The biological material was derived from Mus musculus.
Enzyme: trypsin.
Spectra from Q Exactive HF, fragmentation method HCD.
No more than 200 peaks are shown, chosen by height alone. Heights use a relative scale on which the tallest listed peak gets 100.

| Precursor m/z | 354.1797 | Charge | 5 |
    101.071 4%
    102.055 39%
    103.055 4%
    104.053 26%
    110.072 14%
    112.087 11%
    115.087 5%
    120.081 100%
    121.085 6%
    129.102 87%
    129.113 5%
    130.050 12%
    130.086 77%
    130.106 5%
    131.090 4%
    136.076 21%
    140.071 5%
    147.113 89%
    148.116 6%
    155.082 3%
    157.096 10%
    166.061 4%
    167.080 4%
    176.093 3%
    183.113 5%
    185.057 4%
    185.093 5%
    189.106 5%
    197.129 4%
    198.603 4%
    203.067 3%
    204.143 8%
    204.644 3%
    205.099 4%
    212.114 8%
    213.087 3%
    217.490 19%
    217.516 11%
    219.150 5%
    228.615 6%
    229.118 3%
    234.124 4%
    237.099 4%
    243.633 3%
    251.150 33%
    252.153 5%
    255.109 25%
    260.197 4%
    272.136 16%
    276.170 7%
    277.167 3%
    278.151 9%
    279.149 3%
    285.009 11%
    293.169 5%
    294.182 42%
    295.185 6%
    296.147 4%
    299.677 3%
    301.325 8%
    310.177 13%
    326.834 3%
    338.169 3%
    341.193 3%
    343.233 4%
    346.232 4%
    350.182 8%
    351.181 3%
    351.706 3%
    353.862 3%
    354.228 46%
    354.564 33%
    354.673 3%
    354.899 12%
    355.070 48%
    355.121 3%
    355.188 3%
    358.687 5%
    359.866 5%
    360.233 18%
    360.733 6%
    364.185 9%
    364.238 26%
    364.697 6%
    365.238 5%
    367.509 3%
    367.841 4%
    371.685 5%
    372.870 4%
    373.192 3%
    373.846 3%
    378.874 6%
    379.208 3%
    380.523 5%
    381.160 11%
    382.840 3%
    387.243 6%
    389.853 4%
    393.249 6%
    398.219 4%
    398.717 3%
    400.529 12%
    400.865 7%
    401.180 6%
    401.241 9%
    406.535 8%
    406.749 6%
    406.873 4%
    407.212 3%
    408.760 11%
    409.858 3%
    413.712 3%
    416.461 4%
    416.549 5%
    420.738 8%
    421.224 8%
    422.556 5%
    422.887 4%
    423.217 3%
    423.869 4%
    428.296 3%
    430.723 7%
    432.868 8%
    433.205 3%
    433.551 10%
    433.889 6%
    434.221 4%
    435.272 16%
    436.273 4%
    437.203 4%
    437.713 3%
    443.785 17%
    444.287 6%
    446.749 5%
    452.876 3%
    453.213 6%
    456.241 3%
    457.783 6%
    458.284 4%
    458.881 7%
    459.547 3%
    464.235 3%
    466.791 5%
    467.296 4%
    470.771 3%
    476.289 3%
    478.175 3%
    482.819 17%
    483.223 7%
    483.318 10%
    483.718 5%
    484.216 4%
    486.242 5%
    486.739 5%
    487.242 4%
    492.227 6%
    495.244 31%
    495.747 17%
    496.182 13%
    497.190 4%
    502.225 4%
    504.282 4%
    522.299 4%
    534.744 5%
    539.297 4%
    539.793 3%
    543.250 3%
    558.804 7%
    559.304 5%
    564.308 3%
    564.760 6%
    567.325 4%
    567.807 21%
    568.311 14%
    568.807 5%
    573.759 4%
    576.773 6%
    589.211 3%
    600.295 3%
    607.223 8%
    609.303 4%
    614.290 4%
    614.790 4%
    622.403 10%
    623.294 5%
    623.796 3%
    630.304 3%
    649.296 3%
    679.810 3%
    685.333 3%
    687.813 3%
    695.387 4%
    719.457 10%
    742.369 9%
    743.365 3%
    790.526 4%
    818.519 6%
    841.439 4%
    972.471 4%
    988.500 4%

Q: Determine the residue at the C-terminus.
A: Lysine, written K.

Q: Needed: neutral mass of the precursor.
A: By the relation M = (m/z − 1.00728) × 5, M is 1765.862 Da.

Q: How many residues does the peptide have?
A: Residues: 14.

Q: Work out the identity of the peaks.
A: 102.06 immonium E, 104.05 immonium M, 110.07 immonium H, 112.09 immonium R-NH3, 120.08 immonium F, 121.09 immonium F isotope, 129.10 y1-H2O+, 129.11 immonium R, 130.09 y1-NH3+, 131.09 y1-NH3+ isotope, 136.08 immonium Y, 147.11 y1+, 148.12 y1+ isotope, 197.13 y3++, 229.12 int(VE), 255.11 b2-NH3+, 272.14 b2+, 276.17 y2-H2O+, 294.18 y2+, 295.19 y2+ isotope, 359.87 y8+++, 378.87 y9+++, 379.21 y9+++ isotope, 382.84 b9+++, 393.25 y3+, 401.18 b3+, 422.56 y10+++, 422.89 y10+++ isotope, 423.22 y10+++ 2nd isotope, 456.24 y11+++, 458.88 b11+++, 470.77 y7++, 483.22 b8-H2O++, 483.72 b8-NH3++, 484.22 b8-NH3++ isotope, 492.23 b8++, 502.23 b4+, 504.28 y4-H2O+, 539.30 y8++, 558.80 y9-H2O++, 559.30 y9-H2O++ isotope, 564.76 b9-H2O++, 567.81 y9++, 568.31 y9++ isotope, 573.76 b9++, 614.29 b10-H2O++, 614.79 b10-H2O++ isotope, 623.29 b10++, 623.80 b10++ isotope, 687.81 b11++

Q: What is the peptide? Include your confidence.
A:
1. DRETMGHRYVEVFK - 99%

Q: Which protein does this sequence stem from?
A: Heterogeneous nuclear ribonucleoprotein H (Hnrnph1, O35737), residues 74 to 87 (not unique: other genes encoding it, 1).

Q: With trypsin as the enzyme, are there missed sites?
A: 2 (after R2 and R8).